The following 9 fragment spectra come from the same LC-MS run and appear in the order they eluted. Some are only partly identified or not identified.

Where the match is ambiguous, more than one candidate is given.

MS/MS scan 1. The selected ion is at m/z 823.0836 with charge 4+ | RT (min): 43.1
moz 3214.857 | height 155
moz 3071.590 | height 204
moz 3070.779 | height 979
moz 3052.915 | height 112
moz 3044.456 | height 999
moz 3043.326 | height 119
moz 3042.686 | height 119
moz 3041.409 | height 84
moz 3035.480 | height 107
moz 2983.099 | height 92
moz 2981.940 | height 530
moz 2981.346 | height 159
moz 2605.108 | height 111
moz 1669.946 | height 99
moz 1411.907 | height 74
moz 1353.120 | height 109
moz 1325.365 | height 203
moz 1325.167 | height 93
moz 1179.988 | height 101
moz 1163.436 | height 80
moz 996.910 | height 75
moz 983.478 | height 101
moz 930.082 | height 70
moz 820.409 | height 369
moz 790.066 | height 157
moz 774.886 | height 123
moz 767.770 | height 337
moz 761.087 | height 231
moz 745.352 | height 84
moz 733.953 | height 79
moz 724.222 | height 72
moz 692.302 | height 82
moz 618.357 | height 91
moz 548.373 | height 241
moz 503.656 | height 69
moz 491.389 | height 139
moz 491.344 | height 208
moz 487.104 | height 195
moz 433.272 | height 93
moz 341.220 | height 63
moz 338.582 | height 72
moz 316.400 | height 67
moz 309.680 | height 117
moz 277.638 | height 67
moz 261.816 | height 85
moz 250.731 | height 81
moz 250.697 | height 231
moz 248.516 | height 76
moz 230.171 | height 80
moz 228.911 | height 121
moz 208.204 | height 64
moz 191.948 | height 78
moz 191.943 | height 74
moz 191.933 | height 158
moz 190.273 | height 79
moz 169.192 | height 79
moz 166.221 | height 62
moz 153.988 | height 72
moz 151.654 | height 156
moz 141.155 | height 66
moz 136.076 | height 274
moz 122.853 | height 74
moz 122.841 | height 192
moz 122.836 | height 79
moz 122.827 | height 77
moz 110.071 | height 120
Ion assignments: -
Match: no peptide assigned

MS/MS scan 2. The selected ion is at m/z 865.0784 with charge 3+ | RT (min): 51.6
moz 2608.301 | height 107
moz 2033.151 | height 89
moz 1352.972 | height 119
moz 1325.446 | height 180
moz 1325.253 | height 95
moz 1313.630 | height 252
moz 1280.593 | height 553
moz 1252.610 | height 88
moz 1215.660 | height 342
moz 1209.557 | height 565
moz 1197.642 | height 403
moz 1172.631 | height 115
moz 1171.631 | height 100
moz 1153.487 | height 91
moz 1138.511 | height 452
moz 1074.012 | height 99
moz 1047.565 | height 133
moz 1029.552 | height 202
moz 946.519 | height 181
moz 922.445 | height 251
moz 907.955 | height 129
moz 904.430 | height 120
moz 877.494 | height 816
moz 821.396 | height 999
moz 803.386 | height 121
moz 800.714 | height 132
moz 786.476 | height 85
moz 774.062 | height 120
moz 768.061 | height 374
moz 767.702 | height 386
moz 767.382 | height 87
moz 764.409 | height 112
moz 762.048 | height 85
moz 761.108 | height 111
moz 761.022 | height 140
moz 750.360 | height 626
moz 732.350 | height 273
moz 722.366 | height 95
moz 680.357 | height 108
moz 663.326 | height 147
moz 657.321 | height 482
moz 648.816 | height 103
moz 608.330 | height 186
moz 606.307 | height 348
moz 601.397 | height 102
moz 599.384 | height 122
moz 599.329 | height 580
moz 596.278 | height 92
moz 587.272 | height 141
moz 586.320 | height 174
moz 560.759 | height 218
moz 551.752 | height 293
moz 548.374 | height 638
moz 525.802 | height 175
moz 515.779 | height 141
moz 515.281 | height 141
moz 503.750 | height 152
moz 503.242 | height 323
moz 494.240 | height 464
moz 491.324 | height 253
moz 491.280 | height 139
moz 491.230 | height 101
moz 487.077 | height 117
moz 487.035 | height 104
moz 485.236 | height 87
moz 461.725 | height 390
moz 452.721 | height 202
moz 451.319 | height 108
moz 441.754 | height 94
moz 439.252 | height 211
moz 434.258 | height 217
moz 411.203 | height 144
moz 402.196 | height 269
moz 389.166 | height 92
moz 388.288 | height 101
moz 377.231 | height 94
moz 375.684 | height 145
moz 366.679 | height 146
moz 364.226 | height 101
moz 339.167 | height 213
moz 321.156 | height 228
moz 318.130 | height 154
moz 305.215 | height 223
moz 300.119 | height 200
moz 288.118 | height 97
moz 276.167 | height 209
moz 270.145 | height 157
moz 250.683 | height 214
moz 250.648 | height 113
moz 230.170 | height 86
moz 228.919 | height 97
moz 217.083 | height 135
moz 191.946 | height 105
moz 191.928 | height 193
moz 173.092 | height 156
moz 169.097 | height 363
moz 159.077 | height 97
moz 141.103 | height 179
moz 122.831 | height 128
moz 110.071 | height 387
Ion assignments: 877.494 (y5), 439.252 (y5²⁺), 1313.630 (y9), 657.321 (y9²⁺), 434.258 (b1), 491.280 (b2), 606.307 (b3), 663.326 (b4), 750.360 (b5), 821.396 (b6), 922.445 (b7), 1138.511 (b9), 1209.557 (b10), 1280.593 (b11), 946.519 (y6-H3PO4), 1047.565 (y7-H3PO4), 1215.660 (y9-H3PO4), 608.330 (y9-H3PO4²⁺), 732.350 (b5-H2O), 803.386 (b6-H2O), 904.430 (b7-H2O), 722.366 (a5), 270.145 (PAT internal), 288.118 (TDA internal), 300.119 (TTD-H2O internal), 318.130 (TTD internal), 389.166 (ATTD internal), 601.397 (PK(tmtpro)A internal), 305.215 (cleaved tag)
Match: (tmtpro)-EGDGSATTDAAPATS(ph)PK(tmtpro)AEE
Certainty: 0.95
Chemical formula: C92[13C]14H172N23[15N]4O45P
Backbone bonds with an ion: 11 of 19
Protein match: Neuromodulin (Gap43, P06837)

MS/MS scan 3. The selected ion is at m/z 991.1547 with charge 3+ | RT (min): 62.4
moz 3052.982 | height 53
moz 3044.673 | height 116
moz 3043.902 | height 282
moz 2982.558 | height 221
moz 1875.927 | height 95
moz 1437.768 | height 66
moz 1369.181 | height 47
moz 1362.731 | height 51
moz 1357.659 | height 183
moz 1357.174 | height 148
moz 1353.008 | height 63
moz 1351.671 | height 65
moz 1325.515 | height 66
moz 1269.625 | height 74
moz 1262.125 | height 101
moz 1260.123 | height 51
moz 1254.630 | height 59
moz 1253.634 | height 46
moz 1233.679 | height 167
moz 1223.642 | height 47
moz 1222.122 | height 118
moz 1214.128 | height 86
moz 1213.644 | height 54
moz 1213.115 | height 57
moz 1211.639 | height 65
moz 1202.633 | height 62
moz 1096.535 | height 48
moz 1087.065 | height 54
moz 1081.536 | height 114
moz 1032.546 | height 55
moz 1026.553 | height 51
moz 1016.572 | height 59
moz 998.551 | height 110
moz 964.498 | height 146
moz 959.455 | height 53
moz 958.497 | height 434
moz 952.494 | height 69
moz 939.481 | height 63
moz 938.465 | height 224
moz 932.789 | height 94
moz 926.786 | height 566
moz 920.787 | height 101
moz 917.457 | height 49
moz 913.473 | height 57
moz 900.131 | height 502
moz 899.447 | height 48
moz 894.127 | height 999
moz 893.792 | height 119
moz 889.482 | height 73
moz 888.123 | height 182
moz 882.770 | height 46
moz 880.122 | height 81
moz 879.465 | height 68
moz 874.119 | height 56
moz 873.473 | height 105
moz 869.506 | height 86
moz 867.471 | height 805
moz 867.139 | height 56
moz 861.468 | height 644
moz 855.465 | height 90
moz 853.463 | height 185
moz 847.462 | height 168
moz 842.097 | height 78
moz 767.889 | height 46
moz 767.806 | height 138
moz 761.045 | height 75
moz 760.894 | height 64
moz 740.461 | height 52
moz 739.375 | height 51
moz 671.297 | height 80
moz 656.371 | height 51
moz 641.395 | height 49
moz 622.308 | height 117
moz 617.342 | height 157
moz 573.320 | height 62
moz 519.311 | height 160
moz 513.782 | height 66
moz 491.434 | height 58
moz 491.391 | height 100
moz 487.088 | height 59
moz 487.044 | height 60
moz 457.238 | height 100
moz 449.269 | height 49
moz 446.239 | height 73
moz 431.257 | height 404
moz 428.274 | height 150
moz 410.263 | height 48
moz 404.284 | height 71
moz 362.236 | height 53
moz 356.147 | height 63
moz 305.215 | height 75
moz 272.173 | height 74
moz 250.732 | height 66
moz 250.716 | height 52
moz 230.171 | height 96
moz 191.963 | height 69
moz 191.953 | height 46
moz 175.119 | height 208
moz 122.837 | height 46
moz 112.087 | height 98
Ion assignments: 175.119 (y1), 272.173 (y2), 446.239 (y4), 1233.679 (y8), 617.342 (y8²⁺), 1362.731 (y9), 760.894 (y11²⁺), 1875.927 (y14), 938.465 (y14²⁺), 1222.122 (y19²⁺), 362.236 (b1), 739.375 (b4), 1096.535 (b7), 1213.115 (y19-H2O²⁺), 431.257 (b2-H3PO4), 641.395 (b4-H3PO4), 740.461 (b5-H3PO4), 869.506 (b6-H3PO4), 998.551 (b7-H3PO4), 1254.630 (b17-H2O²⁺), 958.497 (p-H3PO4³⁺), 356.147 (Q(deam)EP internal), 112.087 (R-NH3 immonium), 305.215 (cleaved tag)
Match: (tmtpro)-GS(ph)PIVQ(deam)EPEEASEPK(tmtpro)EESSPR
Certainty: 0.90
Chemical formula: C111[13C]14H202N27[15N]4O49P
Backbone bonds with an ion: 10 of 20
Protein match: Ankyrin-2 (Ank2, Q8C8R3)

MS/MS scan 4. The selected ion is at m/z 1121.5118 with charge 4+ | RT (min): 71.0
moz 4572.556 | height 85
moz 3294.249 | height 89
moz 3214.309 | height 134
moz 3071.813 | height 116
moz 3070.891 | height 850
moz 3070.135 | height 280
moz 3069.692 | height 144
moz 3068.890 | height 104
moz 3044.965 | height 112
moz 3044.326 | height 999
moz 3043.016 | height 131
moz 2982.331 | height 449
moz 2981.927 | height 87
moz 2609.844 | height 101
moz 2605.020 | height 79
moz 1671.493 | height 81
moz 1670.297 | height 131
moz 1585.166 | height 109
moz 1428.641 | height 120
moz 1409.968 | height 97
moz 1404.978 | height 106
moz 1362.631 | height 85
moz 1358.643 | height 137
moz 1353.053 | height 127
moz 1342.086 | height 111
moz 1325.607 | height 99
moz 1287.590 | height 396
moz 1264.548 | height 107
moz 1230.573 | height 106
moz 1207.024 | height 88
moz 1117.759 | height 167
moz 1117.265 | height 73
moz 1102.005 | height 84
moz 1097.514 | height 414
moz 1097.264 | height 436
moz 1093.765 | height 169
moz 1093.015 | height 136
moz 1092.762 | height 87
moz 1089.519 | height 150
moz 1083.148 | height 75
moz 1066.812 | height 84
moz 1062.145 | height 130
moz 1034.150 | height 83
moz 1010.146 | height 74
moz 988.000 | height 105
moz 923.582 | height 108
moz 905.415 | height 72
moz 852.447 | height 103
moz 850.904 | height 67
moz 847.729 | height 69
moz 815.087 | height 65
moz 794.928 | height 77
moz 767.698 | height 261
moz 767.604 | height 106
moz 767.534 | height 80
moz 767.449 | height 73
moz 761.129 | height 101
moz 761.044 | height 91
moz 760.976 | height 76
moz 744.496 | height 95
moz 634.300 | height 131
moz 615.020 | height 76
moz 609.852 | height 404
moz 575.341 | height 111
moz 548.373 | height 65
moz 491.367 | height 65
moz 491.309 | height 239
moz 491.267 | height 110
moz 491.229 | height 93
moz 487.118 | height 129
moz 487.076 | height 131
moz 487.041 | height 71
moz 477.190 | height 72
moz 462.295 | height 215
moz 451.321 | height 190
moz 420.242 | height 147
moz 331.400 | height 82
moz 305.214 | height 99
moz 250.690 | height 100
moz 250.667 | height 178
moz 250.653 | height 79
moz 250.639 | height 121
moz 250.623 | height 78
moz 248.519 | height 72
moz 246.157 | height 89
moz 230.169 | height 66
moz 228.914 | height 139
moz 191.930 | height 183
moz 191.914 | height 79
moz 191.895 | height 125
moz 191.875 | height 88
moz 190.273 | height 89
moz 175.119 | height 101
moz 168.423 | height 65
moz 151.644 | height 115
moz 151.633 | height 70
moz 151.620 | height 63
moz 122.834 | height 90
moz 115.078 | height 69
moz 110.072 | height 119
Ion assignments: 175.119 (y1), 246.157 (y2), 634.300 (y6), 905.415 (y9), 1230.573 (y12), 1287.590 (y13), 1358.643 (y14), 420.242 (b1), 923.582 (b3), 462.295 (b3²⁺), 575.341 (b5²⁺), 609.852 (b6-H3PO4²⁺), 794.928 (b10-H3PO4²⁺), 852.447 (b11-H3PO4²⁺), 1117.265 (p-NH3⁴⁺), 110.072 (H immonium), 305.214 (cleaved tag)
Match: (tmtpro)-DAK(tmtpro)PES(ph)PSEGN(deam)GVNSSENQNQEHAGPVEEAAGAMEAR
Certainty: 0.35
Competing matches: (tmtpro)-DAK(tmtpro)PES(ph)PSEGNGVNSSEN(deam)QNQEHAGPVEEAAGAMEAR - 0.20; (tmtpro)-DAK(tmtpro)PES(ph)PSEGNGVNSSENQN(deam)QEHAGPVEEAAGAMEAR - 0.20; (tmtpro)-DAK(tmtpro)PES(ph)PSEGNGVNSSENQNQ(deam)EHAGPVEEAAGAMEAR - 0.05; another sequence or form - 0.20

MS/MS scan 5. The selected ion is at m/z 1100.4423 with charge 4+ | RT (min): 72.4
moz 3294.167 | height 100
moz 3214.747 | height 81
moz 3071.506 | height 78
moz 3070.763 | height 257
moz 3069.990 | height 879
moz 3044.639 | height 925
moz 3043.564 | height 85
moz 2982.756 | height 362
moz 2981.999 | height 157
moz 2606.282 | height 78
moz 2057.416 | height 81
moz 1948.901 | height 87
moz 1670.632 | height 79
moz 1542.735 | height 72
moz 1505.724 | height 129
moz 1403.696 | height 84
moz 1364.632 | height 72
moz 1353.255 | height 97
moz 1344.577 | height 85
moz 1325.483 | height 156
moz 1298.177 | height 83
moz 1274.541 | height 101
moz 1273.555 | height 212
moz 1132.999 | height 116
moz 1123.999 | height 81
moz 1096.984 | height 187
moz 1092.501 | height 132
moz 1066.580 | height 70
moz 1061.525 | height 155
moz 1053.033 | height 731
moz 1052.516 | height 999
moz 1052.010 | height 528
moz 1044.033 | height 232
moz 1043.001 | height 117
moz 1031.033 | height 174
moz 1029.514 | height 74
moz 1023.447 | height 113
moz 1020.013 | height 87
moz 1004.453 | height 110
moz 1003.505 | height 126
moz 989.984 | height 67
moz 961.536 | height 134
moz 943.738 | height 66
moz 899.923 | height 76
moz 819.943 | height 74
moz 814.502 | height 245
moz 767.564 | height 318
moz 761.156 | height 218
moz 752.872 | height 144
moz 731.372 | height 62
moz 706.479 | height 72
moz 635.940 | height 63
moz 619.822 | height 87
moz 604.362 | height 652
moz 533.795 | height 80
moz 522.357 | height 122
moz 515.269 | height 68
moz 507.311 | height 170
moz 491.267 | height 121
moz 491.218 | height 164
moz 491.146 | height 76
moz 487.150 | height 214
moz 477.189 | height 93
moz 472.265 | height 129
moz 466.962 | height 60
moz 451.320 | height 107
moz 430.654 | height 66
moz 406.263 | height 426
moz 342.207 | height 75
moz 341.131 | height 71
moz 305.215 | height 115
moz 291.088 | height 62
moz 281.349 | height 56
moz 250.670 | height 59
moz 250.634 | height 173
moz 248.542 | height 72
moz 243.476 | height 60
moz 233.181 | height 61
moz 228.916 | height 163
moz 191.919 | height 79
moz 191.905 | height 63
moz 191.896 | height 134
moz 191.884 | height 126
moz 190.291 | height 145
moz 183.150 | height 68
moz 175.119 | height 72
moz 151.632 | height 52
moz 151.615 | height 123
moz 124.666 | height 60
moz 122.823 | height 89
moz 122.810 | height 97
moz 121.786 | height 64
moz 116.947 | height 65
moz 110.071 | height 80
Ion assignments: 175.119 (y1), 1066.580 (y6), 533.795 (y6²⁺), 619.822 (y8²⁺), 752.872 (y10²⁺), 1096.984 (y16²⁺), 406.263 (b1), 604.362 (b3), 814.502 (b5), 961.536 (b6), 1670.632 (y26-H3PO4²⁺), 110.071 (H immonium), 305.215 (cleaved tag)
Match: (tmtpro)-TPTPLM(ox)ANDS(ph)T(ph)ETS(ph)EAGEEEEDHEGDSENK(tmtpro)ER
Certainty: 0.30
Competing matches: (tmtpro)-TPTPLM(ox)ANDS(ph)TET(ph)S(ph)EAGEEEEDHEGDSENK(tmtpro)ER - 0.25; (tmtpro)-TPTPLM(ox)ANDS(ph)T(ph)ET(ph)SEAGEEEEDHEGDSENK(tmtpro)ER - 0.15; (tmtpro)-TPTPLM(ox)ANDST(ph)ET(ph)S(ph)EAGEEEEDHEGDSENK(tmtpro)ER - 0.10; another sequence or form - 0.20

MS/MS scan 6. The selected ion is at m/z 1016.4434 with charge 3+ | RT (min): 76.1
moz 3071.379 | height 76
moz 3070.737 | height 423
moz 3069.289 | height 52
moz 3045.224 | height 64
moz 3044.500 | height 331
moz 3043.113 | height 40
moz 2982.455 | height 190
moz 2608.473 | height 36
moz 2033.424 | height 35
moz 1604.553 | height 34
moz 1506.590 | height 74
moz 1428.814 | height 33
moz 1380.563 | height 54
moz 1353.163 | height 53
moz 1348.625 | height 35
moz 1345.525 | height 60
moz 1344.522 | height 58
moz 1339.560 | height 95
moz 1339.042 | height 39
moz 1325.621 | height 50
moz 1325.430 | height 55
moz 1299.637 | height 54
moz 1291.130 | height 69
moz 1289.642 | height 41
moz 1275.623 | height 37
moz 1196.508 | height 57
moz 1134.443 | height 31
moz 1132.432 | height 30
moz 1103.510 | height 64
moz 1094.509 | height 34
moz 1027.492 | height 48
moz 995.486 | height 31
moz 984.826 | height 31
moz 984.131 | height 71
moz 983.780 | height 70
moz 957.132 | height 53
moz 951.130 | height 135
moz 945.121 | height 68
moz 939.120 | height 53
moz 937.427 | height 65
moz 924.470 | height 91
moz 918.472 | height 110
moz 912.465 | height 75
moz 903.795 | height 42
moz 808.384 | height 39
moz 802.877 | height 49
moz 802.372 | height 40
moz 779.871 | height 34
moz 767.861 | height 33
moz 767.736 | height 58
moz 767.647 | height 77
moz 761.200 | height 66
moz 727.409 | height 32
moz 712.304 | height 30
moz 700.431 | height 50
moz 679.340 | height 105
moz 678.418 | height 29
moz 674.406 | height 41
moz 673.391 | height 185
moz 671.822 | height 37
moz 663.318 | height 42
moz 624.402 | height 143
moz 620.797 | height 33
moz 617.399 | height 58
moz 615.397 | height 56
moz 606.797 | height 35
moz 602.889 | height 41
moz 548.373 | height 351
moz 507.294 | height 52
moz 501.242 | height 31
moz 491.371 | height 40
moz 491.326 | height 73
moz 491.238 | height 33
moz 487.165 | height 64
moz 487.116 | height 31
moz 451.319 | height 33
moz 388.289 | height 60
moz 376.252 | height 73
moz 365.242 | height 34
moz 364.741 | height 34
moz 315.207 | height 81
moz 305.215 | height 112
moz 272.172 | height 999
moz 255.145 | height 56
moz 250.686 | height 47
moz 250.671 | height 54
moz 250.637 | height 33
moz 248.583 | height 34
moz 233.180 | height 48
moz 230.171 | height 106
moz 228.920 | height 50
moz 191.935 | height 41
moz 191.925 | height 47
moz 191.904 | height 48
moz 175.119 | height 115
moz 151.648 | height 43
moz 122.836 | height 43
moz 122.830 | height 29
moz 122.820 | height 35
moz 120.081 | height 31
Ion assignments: 451.319 (y1), 548.373 (y2), 673.391 (y6²⁺), 376.252 (b1), 507.294 (b2), 679.340 (b4), 808.384 (b5), 937.427 (b6), 1196.508 (b9), 617.399 (y3-H3PO4), 624.402 (y6-H3PO4²⁺), 1380.563 (b11-H3PO4), 983.780 (p-H3PO4³⁺), 305.215 (cleaved tag)
Match: (tmtpro)-AMGDEESGDS(ph)DGS(ph)PK(tmtpro)TS(ph)PK(tmtpro)
Certainty: 0.90
Chemical formula: C98[13C]21H197N24[15N]6O53P3S
Backbone bonds with an ion: 9 of 18
Protein match: Disks large-associated protein 3 (Dlgap3, Q6PFD5)

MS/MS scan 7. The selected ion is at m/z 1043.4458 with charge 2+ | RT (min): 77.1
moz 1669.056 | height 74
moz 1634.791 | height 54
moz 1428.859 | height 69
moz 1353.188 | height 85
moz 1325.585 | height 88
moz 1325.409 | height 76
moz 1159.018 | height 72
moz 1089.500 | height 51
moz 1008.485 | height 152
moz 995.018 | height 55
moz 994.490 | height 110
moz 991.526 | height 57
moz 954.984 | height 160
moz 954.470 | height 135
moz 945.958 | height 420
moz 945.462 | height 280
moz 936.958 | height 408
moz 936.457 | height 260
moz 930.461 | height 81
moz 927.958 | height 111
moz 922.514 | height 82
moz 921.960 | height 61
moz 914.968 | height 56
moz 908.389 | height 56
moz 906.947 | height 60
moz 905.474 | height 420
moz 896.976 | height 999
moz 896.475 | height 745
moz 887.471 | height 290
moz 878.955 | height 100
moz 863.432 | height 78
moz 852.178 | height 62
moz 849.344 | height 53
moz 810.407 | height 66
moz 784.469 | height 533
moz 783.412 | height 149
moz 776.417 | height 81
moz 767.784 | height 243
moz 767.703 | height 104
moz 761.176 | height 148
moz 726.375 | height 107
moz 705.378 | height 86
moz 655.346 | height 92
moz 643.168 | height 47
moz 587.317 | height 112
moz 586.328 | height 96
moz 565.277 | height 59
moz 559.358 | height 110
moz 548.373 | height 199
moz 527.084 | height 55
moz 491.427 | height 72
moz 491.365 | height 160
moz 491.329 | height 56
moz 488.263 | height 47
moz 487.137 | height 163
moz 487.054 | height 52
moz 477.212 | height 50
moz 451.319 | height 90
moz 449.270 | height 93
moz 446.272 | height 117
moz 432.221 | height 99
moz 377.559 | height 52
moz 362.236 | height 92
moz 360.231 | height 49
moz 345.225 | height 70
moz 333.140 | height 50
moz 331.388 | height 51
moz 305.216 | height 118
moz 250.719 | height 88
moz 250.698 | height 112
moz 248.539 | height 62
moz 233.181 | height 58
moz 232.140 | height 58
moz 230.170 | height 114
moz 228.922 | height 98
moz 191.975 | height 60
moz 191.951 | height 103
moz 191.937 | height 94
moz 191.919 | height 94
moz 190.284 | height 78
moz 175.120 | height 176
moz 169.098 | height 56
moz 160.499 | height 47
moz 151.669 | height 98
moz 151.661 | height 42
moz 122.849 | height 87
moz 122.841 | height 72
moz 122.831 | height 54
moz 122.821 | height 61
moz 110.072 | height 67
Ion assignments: 175.120 (y1), 232.140 (y2), 345.225 (y3), 446.272 (y4), 559.358 (y5), 784.469 (y8), 362.236 (b1), 449.270 (b2), 586.328 (b3), 655.346 (b4-H3PO4), 783.412 (b5-H3PO4), 110.072 (H immonium), 305.216 (cleaved tag)
Match: (tmtpro)-GSHS(ph)QSS(ph)S(ph)PGALTLGR
Certainty: 0.40
Competing matches: (tmtpro)-GSHS(ph)QS(ph)SS(ph)PGALTLGR - 0.25; (tmtpro)-GSHSQS(ph)S(ph)S(ph)PGALTLGR - 0.20; another sequence or form - 0.15
Protein match: Synapsin-1 (Syn1, O88935)

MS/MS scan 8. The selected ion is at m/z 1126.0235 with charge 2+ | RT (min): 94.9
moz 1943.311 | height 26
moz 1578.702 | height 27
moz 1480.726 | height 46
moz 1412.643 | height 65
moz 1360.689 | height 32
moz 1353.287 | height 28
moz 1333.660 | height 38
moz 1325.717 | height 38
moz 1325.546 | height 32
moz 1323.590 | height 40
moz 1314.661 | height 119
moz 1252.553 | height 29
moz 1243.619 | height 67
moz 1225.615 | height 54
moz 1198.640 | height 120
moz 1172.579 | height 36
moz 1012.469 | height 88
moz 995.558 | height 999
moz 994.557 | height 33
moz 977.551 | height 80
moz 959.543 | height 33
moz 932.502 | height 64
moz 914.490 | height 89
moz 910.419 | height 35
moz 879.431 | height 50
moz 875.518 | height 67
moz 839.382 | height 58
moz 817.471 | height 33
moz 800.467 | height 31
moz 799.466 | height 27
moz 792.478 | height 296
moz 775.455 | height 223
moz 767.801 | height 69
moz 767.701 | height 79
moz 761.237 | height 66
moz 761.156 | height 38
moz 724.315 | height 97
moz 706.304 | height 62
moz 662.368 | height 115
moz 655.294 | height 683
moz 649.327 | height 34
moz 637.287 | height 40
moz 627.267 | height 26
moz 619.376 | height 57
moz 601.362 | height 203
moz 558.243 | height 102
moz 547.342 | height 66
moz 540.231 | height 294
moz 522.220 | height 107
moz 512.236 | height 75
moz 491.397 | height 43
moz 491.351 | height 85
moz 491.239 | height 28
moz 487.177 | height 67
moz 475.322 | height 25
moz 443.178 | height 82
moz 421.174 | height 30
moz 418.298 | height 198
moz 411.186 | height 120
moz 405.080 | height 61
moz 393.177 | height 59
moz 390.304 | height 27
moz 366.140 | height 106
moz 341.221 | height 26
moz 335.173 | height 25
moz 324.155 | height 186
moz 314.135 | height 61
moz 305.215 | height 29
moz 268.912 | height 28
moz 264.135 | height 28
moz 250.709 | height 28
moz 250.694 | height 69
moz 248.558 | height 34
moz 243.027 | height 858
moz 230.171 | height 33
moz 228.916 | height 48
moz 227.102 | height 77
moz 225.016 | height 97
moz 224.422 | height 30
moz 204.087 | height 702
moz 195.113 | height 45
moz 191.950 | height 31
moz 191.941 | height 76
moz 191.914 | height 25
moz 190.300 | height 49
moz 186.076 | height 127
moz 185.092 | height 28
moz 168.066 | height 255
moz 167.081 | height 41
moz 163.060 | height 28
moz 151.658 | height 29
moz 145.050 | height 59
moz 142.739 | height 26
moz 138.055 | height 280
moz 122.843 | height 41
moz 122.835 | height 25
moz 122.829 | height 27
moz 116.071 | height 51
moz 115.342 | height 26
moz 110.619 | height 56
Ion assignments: 116.071 (y1), 558.243 (y5), 655.294 (y6), 839.382 (y8), 910.419 (y9), 418.298 (b1), 475.322 (b2), 619.376 (b4), 817.471 (b6), 932.502 (b7), 1412.643 (b12), 227.102 (y2-H2O), 314.135 (y3-H2O), 443.178 (y4-H2O), 540.231 (y5-H2O), 637.287 (y6-H2O), 724.315 (y7-H2O), 601.362 (b4-H2O), 799.466 (b6-H2O), 914.490 (b7-H2O), 1172.579 (b10-H3PO4), 1252.553 (b10-H2O), 1243.619 (b11-H3PO4), 1323.590 (b11-H2O), 1314.661 (b12-H3PO4), 1578.702 (b14-H2O), 390.304 (a1), 324.155 (PPE internal), 411.186 (SPPE internal), 305.215 (cleaved tag)
Match: (tmtpro)-LGGSPTN(deam)GNS(ph)AAPSPPESEP
Certainty: 0.90
Chemical formula: C85[13C]7H145N22[15N]2O39P
Backbone bonds with an ion: 10 of 19
Protein match: Diphosphoinositol polyphosphate phosphohydrolase 3-alpha (Nudt10, P0C027)

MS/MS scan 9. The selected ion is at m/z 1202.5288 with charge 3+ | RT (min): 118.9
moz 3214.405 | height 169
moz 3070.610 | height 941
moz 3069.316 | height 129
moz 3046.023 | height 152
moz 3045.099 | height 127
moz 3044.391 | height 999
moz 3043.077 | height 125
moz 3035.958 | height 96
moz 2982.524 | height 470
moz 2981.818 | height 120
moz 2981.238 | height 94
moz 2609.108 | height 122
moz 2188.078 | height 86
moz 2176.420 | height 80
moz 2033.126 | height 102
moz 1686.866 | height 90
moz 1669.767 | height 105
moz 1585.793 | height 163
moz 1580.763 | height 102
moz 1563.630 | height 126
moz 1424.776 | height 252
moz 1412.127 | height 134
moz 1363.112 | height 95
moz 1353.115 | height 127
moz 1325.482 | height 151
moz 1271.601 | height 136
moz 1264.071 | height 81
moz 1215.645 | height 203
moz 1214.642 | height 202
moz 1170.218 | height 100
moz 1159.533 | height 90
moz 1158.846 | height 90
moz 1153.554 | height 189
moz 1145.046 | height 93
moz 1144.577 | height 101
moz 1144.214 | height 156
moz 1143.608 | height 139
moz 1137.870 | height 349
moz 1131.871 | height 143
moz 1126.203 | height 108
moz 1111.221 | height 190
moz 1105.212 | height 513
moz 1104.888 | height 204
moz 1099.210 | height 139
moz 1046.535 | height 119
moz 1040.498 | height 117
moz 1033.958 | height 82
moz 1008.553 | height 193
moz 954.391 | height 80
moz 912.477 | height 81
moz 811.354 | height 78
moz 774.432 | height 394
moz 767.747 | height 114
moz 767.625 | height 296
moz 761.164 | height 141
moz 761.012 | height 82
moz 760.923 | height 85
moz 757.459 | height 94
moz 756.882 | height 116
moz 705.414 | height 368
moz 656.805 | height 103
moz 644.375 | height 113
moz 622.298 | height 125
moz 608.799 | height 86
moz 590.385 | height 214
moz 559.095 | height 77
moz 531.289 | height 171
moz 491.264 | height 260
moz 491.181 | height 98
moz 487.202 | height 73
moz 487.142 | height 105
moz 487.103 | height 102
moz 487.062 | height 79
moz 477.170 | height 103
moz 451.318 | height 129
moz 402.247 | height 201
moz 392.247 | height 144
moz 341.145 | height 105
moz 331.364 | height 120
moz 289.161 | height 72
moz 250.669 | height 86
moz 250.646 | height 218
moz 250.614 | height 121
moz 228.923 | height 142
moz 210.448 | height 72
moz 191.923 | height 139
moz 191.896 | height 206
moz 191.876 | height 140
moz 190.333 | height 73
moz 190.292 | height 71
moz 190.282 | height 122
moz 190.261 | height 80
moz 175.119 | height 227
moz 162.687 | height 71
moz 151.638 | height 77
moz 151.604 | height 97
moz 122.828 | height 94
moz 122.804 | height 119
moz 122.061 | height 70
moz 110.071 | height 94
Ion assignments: 175.119 (y1), 289.161 (y2), 402.247 (y3), 531.289 (y4), 644.375 (y5), 757.459 (y6), 1143.608 (y9), 1214.642 (y10), 1424.776 (y12), 392.247 (b1), 590.385 (b3), 774.432 (b5-NH3), 1008.553 (b7-NH3), 656.805 (b9-NH3²⁺), 110.071 (H immonium), 1215.645 (y10+i)
Match: (tmtpro)-SVVNSPHHS(ph)T(ph)QS(ph)DTC(cam)PLAQEEILEINR
Certainty: 0.15
Competing matches: (tmtpro)-SVVNSPHHS(ph)TQS(ph)DT(ph)C(cam)PLAQEEILEINR - 0.15; (tmtpro)-SVVNS(ph)PHHS(ph)TQS(ph)DTC(cam)PLAQEEILEINR - 0.10; (tmtpro)-SVVNS(ph)PHHS(ph)T(ph)QSDTC(cam)PLAQEEILEINR - 0.10; another sequence or form - 0.50

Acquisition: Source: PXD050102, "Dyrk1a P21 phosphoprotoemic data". Organism of origin: Mus musculus. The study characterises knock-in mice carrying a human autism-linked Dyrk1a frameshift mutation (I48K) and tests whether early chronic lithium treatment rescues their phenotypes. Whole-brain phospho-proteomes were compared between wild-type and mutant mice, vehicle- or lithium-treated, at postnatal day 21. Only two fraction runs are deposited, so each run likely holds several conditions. Experimental condition: material: whole brain; time: postnatal day 21; extract: phosphopeptide immunoaffinity enrichment. The protein sample was treated with trypsin for digestion. Mass spectrometer Orbitrap Fusion, fragmentation HCD.